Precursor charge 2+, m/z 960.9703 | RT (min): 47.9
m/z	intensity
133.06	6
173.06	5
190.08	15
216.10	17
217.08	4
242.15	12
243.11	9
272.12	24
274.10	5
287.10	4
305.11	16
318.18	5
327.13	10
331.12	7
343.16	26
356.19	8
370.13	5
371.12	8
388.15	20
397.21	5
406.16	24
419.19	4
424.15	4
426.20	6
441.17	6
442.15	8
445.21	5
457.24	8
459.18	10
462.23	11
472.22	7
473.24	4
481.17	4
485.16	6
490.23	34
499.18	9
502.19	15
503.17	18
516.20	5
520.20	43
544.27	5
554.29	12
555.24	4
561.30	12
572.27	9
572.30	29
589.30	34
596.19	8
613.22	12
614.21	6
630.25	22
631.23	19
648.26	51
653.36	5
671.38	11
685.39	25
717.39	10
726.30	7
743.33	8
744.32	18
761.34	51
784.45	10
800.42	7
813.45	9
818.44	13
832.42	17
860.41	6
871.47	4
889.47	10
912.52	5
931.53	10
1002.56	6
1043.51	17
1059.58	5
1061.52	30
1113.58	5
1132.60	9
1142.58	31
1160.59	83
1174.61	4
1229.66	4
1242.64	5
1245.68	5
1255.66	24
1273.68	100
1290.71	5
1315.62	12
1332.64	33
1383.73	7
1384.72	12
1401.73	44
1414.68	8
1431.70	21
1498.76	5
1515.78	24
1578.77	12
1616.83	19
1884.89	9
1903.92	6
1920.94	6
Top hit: GDVAFVKDQTVIQNTDGN
Chance of being right: 99%
Mods: none
Precursor mass error: +1.9 ppm
Explained intensity: 76%
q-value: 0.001
Protein: Serotransferrin (TF, Q29443)
Location: 554-571
Organism: Bos taurus
Fragment assignments:
y1	133.06
y2	190.08
y3	305.11
y4	406.16
y5	520.20
y6	648.26
y7	761.34
y8	860.41
y12	1332.64
y13	1431.70
y14	1578.77
b2	173.06
b3	272.12
b4	343.16
b5	490.23
b6	589.30
b7	717.39
b8	832.42
b10	1061.52
b11	1160.59
b12	1273.68
b13	1401.73
b14	1515.78
b15	1616.83
y3-18	287.10
y4-18	388.15
y5-18	502.19
y5-17	503.17
y6-18	630.25
y6-17	631.23
y7-18	743.33
y7-17	744.32
y12-17	1315.62
y13-17	1414.68
b5-18	472.22
b10-18	1043.51
b11-18	1142.58
b12-18	1255.66
b13-18	1383.73
b14-17	1498.76
a5	462.23
a6	561.30
a11	1132.60
a12	1245.68
int. NT	216.10
int. TD	217.08
int. IQ	242.15
int. QN	243.11
int. TDG	274.10
int. VAF	318.18
int. NTD	331.12
int. IQN	356.19
int. IQNT	457.24
int. QNTD	459.18
int. KDQT	473.24
b13-18+i	1384.72

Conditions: Biological source: Homo sapiens. Sample conditions: strain: C8166; material: T cell line cells; treatment: uninfected; extract: HLA class I-bound peptides (W6/32 immunoprecipitation). The peptides went into the measurement without being digested by a protease. Instrument of acquisition: Orbitrap Fusion Lumos.